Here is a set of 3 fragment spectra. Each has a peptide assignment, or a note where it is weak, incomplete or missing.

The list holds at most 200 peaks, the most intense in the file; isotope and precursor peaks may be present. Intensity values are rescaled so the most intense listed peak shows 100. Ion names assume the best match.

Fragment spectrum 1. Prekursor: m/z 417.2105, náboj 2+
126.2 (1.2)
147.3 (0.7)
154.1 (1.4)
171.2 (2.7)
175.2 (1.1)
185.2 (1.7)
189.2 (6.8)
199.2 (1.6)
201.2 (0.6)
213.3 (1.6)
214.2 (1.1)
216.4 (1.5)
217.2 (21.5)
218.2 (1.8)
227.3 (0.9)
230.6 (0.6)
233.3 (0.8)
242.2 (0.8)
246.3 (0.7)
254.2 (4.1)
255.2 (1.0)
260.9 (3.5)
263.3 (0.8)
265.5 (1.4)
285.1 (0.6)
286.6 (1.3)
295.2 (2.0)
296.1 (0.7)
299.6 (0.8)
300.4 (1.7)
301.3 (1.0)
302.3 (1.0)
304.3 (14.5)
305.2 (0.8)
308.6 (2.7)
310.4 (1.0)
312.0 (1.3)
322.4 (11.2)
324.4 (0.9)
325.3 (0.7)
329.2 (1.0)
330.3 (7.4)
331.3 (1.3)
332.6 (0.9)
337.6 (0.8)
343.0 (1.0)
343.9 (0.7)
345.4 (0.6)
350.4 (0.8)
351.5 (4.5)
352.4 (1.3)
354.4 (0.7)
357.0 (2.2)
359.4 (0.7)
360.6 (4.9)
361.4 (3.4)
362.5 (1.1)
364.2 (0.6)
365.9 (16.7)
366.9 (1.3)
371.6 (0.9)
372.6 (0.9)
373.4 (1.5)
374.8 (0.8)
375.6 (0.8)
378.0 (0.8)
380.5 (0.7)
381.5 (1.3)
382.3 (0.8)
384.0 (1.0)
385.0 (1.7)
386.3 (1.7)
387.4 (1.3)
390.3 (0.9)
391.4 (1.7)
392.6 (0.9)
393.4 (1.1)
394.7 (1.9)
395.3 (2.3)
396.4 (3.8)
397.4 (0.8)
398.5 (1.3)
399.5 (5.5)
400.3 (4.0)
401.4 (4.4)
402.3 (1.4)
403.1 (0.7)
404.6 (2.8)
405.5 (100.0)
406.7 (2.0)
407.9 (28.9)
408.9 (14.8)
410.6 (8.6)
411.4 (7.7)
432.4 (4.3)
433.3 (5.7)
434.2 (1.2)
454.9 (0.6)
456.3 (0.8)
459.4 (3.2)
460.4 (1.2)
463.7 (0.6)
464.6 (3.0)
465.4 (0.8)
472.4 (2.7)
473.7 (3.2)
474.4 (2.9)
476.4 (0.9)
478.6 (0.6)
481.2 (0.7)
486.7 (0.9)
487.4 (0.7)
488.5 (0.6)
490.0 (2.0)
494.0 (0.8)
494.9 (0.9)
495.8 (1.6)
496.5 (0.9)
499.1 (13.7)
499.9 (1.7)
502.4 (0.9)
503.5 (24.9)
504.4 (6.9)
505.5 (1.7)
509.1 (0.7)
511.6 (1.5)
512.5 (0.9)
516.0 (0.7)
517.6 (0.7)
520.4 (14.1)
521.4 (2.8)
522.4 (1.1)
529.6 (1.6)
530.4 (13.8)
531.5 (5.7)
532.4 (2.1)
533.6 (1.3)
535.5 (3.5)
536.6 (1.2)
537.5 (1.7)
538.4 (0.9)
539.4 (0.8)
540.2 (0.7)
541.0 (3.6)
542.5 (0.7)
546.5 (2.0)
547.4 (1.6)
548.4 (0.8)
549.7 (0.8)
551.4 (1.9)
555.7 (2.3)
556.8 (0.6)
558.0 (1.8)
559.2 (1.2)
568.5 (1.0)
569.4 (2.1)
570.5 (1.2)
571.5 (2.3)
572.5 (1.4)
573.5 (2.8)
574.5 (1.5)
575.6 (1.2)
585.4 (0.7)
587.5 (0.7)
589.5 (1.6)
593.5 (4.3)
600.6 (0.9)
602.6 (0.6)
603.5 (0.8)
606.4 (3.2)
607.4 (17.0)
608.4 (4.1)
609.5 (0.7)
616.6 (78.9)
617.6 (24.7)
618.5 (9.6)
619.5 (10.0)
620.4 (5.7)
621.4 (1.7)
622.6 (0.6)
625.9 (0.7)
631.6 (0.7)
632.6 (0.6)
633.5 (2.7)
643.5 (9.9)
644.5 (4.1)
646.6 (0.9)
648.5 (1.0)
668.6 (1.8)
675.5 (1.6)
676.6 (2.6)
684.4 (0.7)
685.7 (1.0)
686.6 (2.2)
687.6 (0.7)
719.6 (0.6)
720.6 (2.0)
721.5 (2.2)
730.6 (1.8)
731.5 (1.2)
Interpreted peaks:
- y2 +ER, 304.3
- y3 +K, 432.4
- y4 +A, 503.5
- b2 +DT, 217.2
- b5 +NAK, 530.4
- a2, 189.2
- y4 13C, 504.4
- b5 13C, 531.5
Top candidate: DTNAKER
Conf.: long shot, 25%
Alternatives: another sequence or form (likely, 75%)
Precursor neutral mass: 832.406 Da

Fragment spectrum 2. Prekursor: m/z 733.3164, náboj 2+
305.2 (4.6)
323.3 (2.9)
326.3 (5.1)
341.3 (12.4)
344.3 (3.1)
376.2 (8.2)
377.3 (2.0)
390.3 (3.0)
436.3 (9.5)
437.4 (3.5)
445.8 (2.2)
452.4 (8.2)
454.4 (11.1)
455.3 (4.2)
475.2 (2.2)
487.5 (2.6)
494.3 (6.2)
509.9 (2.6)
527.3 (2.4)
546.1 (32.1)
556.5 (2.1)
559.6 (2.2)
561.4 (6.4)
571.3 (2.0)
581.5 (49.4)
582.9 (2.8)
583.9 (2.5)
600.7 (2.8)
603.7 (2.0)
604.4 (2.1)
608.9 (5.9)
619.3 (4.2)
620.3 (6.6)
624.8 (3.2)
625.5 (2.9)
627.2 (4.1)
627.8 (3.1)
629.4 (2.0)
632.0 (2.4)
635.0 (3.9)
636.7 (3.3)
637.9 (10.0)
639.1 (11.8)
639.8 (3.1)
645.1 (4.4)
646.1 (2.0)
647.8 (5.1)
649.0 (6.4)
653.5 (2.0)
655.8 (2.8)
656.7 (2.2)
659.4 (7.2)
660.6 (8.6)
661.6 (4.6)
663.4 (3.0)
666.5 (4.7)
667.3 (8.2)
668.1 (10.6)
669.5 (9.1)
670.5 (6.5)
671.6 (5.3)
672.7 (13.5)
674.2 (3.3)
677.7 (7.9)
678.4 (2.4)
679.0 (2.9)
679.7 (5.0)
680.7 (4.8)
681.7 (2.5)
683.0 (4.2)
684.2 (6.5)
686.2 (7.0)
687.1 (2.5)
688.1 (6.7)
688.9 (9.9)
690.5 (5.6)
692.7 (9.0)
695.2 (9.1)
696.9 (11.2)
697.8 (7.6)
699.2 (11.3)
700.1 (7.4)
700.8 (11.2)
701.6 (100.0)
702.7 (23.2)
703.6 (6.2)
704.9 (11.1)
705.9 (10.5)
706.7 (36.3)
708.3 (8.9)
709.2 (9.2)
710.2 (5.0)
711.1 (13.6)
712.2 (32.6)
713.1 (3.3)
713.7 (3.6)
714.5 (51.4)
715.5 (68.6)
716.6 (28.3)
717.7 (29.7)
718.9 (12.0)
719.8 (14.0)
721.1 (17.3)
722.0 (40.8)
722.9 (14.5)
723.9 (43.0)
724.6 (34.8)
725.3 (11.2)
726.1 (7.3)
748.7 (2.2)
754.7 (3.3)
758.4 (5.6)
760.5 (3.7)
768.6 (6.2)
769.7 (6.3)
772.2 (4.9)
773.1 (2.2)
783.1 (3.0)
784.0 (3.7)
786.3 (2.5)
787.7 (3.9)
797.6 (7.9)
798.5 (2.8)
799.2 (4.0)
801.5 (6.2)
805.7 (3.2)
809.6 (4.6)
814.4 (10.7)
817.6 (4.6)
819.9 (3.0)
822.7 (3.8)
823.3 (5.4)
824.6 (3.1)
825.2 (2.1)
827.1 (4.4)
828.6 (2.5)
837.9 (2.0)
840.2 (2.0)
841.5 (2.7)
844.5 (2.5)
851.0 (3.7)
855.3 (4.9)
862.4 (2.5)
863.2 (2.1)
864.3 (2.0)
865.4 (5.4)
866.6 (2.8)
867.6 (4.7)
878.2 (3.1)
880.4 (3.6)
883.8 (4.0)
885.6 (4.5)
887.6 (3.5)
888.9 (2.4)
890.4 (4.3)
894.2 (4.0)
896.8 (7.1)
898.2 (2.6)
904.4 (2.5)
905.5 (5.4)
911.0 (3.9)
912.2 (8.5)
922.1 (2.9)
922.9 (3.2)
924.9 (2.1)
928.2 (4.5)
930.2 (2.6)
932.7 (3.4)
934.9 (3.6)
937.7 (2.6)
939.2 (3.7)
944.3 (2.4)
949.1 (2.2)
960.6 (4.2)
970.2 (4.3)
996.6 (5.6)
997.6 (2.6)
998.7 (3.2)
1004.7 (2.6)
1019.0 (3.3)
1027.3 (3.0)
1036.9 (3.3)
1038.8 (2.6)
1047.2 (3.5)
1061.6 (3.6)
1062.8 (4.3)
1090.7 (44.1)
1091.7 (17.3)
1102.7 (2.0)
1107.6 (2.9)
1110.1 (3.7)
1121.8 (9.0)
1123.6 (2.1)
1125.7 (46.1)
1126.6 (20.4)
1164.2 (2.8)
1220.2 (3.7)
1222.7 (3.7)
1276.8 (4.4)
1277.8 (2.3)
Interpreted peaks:
- y3 +PPK, 341.3
- y9, 1090.7
- y9^2+, 546.1
- y10^2+ +A, 581.5
- y11^2+ +D, 639.1
- b2 +(ac)-M(ox)D, 305.2
- b3 +A, 376.2
- b9, 1125.7
- b10 +P, 1222.7
- b11^2+ +P, 660.6
- y4-18, 452.4
- p-18^2+, 723.9
- p-17^2+, 725.3
- b3 13C, 377.3
- y9 13C, 1091.7
- b9 13C, 1126.6
Top candidate: (ac)-M(ox)DAPQEHEEPPK
Conf.: toss-up, 50%
Alternatives: another sequence or form (toss-up, 50%)
Precursor neutral mass: 1464.618 Da

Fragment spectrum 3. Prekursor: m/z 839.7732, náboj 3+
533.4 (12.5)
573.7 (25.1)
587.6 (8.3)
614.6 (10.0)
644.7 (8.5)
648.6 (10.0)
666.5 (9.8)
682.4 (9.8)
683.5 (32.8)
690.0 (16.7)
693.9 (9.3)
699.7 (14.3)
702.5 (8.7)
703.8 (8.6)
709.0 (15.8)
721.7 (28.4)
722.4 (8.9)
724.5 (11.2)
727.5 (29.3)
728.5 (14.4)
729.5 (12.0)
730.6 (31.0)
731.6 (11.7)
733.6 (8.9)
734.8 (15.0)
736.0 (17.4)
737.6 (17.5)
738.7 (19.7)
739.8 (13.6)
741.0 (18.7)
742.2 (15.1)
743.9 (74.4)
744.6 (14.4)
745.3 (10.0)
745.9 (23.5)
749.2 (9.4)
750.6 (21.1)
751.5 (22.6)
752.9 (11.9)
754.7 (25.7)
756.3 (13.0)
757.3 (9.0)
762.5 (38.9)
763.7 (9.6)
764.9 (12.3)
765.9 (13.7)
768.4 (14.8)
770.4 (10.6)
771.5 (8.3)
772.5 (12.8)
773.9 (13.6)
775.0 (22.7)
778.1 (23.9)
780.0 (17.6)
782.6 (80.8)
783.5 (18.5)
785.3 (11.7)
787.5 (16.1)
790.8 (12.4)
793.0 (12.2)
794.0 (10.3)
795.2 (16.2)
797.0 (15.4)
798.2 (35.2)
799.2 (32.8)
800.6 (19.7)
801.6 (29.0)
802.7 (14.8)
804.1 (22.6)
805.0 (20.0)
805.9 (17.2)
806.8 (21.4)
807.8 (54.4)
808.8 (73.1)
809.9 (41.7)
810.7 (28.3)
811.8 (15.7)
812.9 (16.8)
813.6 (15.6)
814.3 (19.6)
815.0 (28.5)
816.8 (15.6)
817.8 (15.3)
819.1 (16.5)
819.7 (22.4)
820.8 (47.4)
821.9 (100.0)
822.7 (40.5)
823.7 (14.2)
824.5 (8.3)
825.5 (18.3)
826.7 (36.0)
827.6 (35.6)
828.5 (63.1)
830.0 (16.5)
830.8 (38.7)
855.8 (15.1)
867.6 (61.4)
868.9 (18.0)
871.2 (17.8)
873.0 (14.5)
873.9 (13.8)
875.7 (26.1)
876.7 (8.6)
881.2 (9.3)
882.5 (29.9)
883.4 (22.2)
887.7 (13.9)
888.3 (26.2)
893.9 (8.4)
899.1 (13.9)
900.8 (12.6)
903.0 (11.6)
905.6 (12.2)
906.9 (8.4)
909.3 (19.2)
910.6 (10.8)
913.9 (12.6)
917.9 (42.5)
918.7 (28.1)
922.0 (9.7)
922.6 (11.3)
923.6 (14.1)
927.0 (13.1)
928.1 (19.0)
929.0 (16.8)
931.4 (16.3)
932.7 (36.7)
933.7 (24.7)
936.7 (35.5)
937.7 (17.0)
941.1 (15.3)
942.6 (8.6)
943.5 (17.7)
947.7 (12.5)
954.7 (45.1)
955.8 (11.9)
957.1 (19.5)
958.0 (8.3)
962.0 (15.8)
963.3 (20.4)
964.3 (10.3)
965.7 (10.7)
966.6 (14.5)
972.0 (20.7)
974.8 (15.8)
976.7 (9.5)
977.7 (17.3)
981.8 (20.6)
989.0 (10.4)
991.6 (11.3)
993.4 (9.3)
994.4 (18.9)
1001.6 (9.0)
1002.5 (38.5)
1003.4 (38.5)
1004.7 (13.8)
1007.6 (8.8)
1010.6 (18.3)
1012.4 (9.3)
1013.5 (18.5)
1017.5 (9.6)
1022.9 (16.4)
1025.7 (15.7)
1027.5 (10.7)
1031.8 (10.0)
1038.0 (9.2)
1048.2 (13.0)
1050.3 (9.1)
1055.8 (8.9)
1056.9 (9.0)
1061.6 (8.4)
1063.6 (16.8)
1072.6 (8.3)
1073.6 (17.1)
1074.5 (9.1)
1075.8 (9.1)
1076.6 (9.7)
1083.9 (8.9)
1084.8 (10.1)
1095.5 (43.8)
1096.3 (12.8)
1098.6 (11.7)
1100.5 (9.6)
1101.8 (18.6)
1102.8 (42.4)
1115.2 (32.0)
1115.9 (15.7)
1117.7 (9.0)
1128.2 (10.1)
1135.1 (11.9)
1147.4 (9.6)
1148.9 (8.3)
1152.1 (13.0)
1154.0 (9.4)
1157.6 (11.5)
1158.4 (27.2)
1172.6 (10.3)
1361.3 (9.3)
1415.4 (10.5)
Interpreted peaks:
- y5, 533.4
- y8 +DGG, 762.5
- y9 +L, 875.7
- y10 +G, 932.7
- y12 +GL, 1102.8
- y15^2+ +FWQ, 782.6
- y18^2+ +ATV, 917.9
- y19^2+ +I, 974.8
- b7, 683.5
- b10 +ATV, 954.7
- b11 +F, 1101.8
- y8 13C, 763.7
- y9 13C, 876.7
- y10 13C, 933.7
- b10 13C, 955.8
Top candidate: LDAAQAIATVFWQGLGLDGGTEVGK
Conf.: likely, 75%
Alternatives: another sequence or form (long shot, 25%)
Precursor neutral mass: 2516.298 Da

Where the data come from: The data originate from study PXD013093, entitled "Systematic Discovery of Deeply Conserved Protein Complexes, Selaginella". The sample was taken from Selaginella moellendorffii. The protein sample was treated with trypsin for digestion. Data acquired on Orbitrap Fusion Lumos. Fragment tolerance: 0.5 m/z.